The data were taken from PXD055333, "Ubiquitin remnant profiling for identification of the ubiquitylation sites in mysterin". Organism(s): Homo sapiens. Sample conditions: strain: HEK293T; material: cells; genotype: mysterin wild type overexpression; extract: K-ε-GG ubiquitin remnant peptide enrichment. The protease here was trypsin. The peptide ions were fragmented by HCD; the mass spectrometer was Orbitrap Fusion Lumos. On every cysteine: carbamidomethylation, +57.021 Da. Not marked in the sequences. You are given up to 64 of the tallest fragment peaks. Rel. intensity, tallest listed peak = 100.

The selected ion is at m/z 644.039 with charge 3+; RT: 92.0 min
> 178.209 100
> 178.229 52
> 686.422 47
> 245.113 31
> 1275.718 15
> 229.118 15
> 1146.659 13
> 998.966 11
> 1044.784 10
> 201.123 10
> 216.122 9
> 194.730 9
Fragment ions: 201.123 a2, 229.118 b2, 686.422 y6, 1146.659 y9, 1275.718 y10
Assignment: LDLITVEAFK(gg)PILSTR (prob. 0.90)
Modified residues: a diglycine remnant of ubiquitin on K10
Formula: C88H148N22O26
Calculated mass: 1929.0935 Da
Protein's organism: Homo sapiens
Measured neutral mass: 1929.095 Da